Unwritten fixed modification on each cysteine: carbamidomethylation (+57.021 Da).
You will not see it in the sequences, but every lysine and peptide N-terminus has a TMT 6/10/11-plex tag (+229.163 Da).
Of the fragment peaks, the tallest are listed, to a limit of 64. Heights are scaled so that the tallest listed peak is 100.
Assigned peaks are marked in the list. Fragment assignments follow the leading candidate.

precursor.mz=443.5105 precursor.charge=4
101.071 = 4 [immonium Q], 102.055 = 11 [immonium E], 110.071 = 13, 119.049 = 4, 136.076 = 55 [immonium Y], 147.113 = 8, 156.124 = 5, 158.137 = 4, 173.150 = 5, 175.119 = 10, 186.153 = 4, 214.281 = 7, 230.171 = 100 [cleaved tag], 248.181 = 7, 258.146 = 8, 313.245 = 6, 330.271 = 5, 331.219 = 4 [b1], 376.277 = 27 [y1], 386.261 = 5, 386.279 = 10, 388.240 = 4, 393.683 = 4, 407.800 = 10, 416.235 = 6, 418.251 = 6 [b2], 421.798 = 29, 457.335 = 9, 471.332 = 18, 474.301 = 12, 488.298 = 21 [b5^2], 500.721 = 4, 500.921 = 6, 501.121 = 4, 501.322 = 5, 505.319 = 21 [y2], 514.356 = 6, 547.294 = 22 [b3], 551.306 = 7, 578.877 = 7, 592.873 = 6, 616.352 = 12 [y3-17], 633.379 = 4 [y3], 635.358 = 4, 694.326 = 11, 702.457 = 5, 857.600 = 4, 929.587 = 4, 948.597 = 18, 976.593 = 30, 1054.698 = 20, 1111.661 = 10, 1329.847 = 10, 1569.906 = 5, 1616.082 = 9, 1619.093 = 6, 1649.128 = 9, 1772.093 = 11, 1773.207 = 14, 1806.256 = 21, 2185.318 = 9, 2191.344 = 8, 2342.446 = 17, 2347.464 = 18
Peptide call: TSEAKYQEK, near certain, 99%
Chemical formula: C70[13C]12H134N15[15N]3O24
Monoisotopic mass: 1770.0132 Da
Error: -0.2 ppm
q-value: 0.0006
Protein: Mitochondrial disaggregase (CLPB, Q9H078)
Protein positions: 317-325
Protein's organism: Homo sapiens
Measured neutral mass: 1770.013 Da

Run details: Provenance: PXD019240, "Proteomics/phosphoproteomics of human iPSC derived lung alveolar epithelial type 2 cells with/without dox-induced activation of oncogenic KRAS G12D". Derived from Homo sapiens. Conditions of this sample: strain: iPSC line with NKX2-1 GFP and SFTPC tdTomato reporters; material: iPSC-derived alveolar epithelial type 2 cells; genotype: doxycycline-inducible KRAS G12D in AAVS1; extract: whole proteome; tmt mix: doxycycline vs vehicle. Protein cleavage by trypsin. Instrument for these spectra: Q Exactive HF-X. Peaks come from MaxQuant's processed lists, in which most multiply charged fragments are given as 1+.